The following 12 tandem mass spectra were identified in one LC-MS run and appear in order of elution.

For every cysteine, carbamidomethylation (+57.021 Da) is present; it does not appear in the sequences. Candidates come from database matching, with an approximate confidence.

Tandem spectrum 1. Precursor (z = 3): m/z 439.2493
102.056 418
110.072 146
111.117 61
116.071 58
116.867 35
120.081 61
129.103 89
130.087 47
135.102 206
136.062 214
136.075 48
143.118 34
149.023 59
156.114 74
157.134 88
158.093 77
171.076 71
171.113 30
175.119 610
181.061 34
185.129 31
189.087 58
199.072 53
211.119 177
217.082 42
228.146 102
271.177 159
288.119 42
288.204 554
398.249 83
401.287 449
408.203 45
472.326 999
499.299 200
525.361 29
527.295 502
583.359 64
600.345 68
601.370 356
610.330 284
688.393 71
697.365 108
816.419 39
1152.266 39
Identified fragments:
102.06	imm. E
143.12	int(LG-CO)
157.13	int(AI-CO)
158.09	y1-NH3
171.08	int(TS-H2O)
171.11	int(LG)
175.12	y1
185.13	int(AI)
189.09	int(TS)
199.07	int(SE-H2O)
211.12	b2-NH3
217.08	int(SE)
228.15	b2
271.18	y2-NH3
288.12	int(GET)
288.20	y2
398.25	b4
401.29	y3
472.33	y4
499.30	a5
527.30	b5
583.36	y5-H2O
601.37	y5
610.33	b6-H2O
688.39	y6
697.37	b7-H2O
Assignment: ARLGETSEAILR
P(correct): 99%
Calculated monoisotopic mass: 1314.7256 Da | Mass error: +0.4 ppm | Bonds covered: 9 of 11 | Neutral mass: 1314.726 Da

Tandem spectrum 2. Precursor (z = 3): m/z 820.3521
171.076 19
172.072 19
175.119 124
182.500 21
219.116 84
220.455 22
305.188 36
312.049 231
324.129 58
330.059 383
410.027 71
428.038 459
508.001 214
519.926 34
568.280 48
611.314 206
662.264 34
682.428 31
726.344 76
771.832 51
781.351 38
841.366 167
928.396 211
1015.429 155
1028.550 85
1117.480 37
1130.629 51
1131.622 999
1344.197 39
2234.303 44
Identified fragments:
175.12	y1
219.12	a2
324.13	int(GEH)
611.31	y5
726.34	y6
841.37	y7
928.40	y8
1015.43	y9
Assignment: M(+15.99)VGEHVWTTNGDTSSDDTTYAR
P(correct): 90%
Calculated monoisotopic mass: 2458.0343 Da | Mass error: +0.1 ppm | Bonds covered: 6 of 21 | Neutral mass: 2458.034 Da

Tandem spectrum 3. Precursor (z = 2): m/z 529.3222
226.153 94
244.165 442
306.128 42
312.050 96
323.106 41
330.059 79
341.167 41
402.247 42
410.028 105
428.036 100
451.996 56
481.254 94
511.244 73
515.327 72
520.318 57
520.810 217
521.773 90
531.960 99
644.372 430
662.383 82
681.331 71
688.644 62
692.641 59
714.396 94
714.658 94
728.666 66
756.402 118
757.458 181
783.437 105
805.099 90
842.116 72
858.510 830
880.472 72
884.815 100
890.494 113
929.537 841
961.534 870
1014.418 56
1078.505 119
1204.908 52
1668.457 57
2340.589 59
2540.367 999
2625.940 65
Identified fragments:
402.25	y3
515.33	y4
520.32	parent-H2O²⁺
520.81	parent-NH3²⁺
644.37	y5
757.46	y6
858.51	y7
929.54	y8
Assignment: KATIELLNR
P(correct): 99%
Calculated monoisotopic mass: 1056.6291 Da | Mass error: +0.7 ppm | Bonds covered: 6 of 8 | Neutral mass: 1056.630 Da

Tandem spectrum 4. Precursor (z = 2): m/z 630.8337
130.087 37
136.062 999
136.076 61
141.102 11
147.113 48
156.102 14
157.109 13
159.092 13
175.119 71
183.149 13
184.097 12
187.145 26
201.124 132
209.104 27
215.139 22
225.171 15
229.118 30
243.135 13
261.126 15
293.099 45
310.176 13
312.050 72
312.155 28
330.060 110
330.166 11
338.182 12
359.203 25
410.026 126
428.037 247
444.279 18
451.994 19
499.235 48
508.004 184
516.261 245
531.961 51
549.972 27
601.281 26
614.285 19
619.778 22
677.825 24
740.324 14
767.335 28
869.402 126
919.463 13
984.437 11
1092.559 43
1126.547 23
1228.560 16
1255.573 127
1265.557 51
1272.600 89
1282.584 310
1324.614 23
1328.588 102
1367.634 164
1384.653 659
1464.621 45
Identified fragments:
157.11	y1-H2O
175.12	y1
215.14	a2
243.14	b2
359.20	y3
919.46	y8
Assignment: ELVALFNDPSR
P(correct): 90%
Calculated monoisotopic mass: 1259.6510 Da | Mass error: +1.5 ppm | Bonds covered: 4 of 10 | Neutral mass: 1259.653 Da

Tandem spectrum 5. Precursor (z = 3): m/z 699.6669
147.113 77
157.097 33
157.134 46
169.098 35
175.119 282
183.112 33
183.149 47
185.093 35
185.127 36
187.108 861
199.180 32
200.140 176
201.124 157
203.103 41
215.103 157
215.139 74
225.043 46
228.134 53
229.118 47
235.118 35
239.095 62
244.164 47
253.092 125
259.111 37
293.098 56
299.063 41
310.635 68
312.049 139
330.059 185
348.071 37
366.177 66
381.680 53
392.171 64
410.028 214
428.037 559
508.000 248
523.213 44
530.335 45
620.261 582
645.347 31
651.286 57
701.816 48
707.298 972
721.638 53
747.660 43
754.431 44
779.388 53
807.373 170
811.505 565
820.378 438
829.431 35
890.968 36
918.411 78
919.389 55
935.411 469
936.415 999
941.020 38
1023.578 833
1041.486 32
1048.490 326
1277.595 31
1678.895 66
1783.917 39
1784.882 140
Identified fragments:
157.10	int(GV)
175.12	y1
183.11	int(IS-H2O)
185.09	int(SP)
200.14	int(LN-CO)
201.12	int(IS)
228.13	int(LN)
229.12	int(VE)
253.09	b2
310.64	y5²⁺
366.18	b3
392.17	y3
523.21	y4
620.26	y5
651.29	b6
707.30	y6
779.39	b15-NH3²⁺
807.37	b8
820.38	y7
918.41	b9-H2O
919.39	b9-NH3
935.41	y8
936.42	b9
1048.49	y9
1277.60	b12
Assignment: DHLNGNGVEIIDISPMGCR
P(correct): 99%
Calculated monoisotopic mass: 2095.9779 Da | Mass error: +0.5 ppm | Bonds covered: 13 of 18 | Neutral mass: 2095.979 Da

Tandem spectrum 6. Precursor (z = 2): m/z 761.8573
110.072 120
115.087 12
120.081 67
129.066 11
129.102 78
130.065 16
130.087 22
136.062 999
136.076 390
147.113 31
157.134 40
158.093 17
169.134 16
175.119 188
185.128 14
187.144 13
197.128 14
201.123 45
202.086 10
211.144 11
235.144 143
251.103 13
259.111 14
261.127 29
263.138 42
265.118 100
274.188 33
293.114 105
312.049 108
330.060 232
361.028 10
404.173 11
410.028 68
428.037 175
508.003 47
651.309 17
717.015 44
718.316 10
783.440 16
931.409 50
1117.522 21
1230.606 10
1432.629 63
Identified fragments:
136.08	imm. Y
158.09	y1-NH3
175.12	y1
265.12	a2
293.11	b2
931.41	y7
1117.52	y9
1230.61	y10
Assignment: YELSVVDYYTDR
P(correct): 90%
Calculated monoisotopic mass: 1521.6987 Da | Mass error: +0.9 ppm | Bonds covered: 4 of 11 | Neutral mass: 1521.700 Da

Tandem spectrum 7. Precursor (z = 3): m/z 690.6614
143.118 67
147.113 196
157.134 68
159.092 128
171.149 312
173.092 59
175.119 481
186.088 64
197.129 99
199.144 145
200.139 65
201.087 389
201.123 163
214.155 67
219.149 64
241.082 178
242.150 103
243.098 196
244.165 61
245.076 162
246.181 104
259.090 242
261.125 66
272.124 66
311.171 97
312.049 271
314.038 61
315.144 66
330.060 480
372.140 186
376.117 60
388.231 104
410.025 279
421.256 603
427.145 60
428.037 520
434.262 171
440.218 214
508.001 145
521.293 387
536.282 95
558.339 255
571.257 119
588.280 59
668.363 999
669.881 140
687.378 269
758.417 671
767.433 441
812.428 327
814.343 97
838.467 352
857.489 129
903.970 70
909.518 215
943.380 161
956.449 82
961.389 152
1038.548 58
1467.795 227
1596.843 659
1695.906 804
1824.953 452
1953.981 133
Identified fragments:
147.11	y1
214.16	a2
242.15	b2
246.18	y2
272.12	int(AEA)
311.17	b3-H2O
376.12	int(MED)
434.26	y4
440.22	b4-NH3
521.29	y5
571.26	b5-NH3
588.28	b5
668.36	y6
767.43	y7
814.34	b7-H2O
838.47	y8
943.38	b8-H2O
961.39	b8
1038.55	y10
Assignment: QISQMEDEAEAAVFSSTVK
P(correct): 99%
Calculated monoisotopic mass: 2068.9623 Da | Mass error: +0.0 ppm | Bonds covered: 11 of 18 | Neutral mass: 2068.962 Da

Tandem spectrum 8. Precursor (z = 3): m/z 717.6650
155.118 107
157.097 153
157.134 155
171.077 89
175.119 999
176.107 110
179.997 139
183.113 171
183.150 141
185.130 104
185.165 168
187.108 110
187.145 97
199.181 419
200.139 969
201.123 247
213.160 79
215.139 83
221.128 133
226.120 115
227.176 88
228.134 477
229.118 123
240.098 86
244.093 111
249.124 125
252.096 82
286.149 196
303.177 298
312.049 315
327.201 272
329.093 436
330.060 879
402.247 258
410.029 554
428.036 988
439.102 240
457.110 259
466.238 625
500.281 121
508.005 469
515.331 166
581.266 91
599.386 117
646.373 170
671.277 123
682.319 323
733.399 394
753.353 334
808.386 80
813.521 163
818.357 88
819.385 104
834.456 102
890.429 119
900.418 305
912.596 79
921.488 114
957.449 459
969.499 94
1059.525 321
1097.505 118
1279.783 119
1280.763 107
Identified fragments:
175.12	y1
286.15	y2-NH3
303.18	y2
329.09	b3-NH3
466.24	y3
581.27	y4
671.28	b6-H2O
682.32	y5
753.35	y6
818.36	b7-H2O
900.42	y7
957.45	y8
1097.51	y10-H2O
Assignment: QGCIETFISGTGFATDYQR
P(correct): 90%
Calculated monoisotopic mass: 2149.9739 Da | Mass error: -0.3 ppm | Bonds covered: 8 of 18 | Neutral mass: 2149.973 Da

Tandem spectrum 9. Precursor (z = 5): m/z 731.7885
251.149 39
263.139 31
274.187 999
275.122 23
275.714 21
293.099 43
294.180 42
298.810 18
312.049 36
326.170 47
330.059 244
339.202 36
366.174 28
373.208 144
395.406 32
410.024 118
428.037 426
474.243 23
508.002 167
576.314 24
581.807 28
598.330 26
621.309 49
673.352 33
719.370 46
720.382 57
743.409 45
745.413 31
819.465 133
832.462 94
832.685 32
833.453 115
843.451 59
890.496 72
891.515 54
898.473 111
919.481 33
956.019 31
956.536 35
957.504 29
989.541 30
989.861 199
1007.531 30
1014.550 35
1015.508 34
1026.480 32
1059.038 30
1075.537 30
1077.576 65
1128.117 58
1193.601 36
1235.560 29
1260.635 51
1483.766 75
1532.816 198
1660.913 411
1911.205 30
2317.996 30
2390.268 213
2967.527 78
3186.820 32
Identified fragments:
274.19	y2
294.18	b3-H2O
326.17	int(PLD)
339.20	int(PLQ)
366.17	int(DIH)
576.31	int(PLDIH)
1015.51	b9
1077.58	y19²⁺
1260.64	y11-NH3
1483.77	b13-H2O
1532.82	y14
1660.91	y15
2390.27	y21
Assignment: TPLQSYPLDIHHVQDHLKALADRYAVVANDVR
P(correct): 90%
Calculated monoisotopic mass: 3653.9067 Da | Mass error: -0.1 ppm | Bonds covered: 6 of 31 | Neutral mass: 3653.906 Da

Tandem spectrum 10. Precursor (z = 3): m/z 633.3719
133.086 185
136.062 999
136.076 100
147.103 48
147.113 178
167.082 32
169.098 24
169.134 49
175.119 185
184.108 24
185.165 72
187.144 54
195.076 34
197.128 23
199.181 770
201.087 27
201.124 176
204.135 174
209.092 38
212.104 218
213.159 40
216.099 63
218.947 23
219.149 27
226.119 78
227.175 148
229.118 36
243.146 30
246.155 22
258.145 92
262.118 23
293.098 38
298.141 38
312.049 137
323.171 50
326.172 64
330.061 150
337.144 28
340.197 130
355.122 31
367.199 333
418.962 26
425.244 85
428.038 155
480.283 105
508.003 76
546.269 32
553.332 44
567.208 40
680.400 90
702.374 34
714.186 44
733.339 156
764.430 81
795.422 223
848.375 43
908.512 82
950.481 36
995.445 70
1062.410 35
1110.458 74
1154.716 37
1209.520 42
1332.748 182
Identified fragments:
136.08	imm. Y
147.11	y1
199.18	a2
204.14	y2
227.18	b2
326.17	int(PVE)
340.20	int(PNK)
367.20	y3
425.24	int(PVEV)
480.28	y4
680.40	y6
795.42	y7
908.51	y8
1332.75	y12
Assignment: LLPNKPVEVIDSLLYGK
P(correct): 99%
Calculated monoisotopic mass: 1897.0925 Da | Mass error: +0.7 ppm | Bonds covered: 9 of 16 | Neutral mass: 1897.094 Da

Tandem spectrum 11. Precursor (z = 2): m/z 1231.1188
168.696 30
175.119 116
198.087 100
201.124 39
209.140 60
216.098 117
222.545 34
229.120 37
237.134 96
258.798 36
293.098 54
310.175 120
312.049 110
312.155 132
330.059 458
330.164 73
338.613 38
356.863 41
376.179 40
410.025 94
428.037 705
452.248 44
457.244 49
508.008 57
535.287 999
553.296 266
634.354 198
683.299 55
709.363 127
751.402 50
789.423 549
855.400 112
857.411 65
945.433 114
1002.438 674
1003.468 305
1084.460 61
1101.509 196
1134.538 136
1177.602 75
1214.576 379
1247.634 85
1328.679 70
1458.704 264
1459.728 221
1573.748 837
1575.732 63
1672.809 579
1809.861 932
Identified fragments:
198.09	int(NT-H2O)
201.12	int(TV)
209.14	int(VH-CO)
216.10	int(NT)
237.13	int(VH)
452.25	b4
535.29	b5-H2O
553.30	b5
634.35	b6-H2O
789.42	b7
1002.44	y8
1084.46	y9-NH3
1101.51	y9
1214.58	y10
1247.63	b11
1458.70	y12
1573.75	y13
1672.81	y14
1809.86	y15
Assignment: (-17.03)-QLINTVHVDMLIVPLRDEEDE
P(correct): 90%
Calculated monoisotopic mass: 2460.2206 Da | Mass error: +1.0 ppm | Bonds covered: 9 of 20 | Neutral mass: 2460.223 Da

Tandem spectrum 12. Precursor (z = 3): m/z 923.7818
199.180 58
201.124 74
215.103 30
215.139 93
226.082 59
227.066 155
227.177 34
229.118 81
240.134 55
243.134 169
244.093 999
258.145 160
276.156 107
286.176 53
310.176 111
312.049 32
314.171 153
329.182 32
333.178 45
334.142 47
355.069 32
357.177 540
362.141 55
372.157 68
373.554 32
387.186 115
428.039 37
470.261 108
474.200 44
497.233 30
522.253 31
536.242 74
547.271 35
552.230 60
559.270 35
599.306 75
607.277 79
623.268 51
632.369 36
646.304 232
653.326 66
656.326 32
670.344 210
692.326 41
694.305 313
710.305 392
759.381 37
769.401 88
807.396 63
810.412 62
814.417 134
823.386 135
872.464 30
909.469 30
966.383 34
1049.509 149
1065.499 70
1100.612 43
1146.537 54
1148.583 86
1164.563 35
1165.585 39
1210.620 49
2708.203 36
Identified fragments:
199.18	int(II-CO)
201.12	int(IS)
215.10	int(DV)
215.14	int(IE-CO)
226.08	b2-H2O
227.07	b2-NH3
227.18	int(II)
229.12	int(VE)
243.13	int(IE)
244.09	b2
258.15	y2-H2O
276.16	y2
314.17	int(IEA)
329.18	a3
334.14	int(M(+15.99)SV)
357.18	b3
362.14	int(VM(+15.99)D)
387.19	y3-H2O
470.26	b4
536.24	y4
599.31	b5
607.28	y5
653.33	b6-NH3
670.34	b6
694.31	y6
769.40	b7
807.40	y7
909.47	b9-H2O
1049.51	y9
1148.58	y10
Assignment: DQIIEAVSAM(+15.99)SVM(+15.99)DVVELISAMEEK
P(correct): 85%
Other contenders: DQIIEAVSAMSVM(+15.99)DVVELISAM(+15.99)EEK [10%]; DQIIEAVSAM(+15.99)SVMDVVELISAM(+15.99)EEK [5%]
Localization is not certain.
Calculated monoisotopic mass: 2768.3170 Da | Mass error: +2.4 ppm | Bonds covered: 13 of 24 | Neutral mass: 2768.324 Da

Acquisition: Runs appear to be phosphoproteomic analyses (HAMMOC phosphopeptide enrichment) of Klebsiella pneumoniae and a magA-related sample. Proteolysis: trypsin.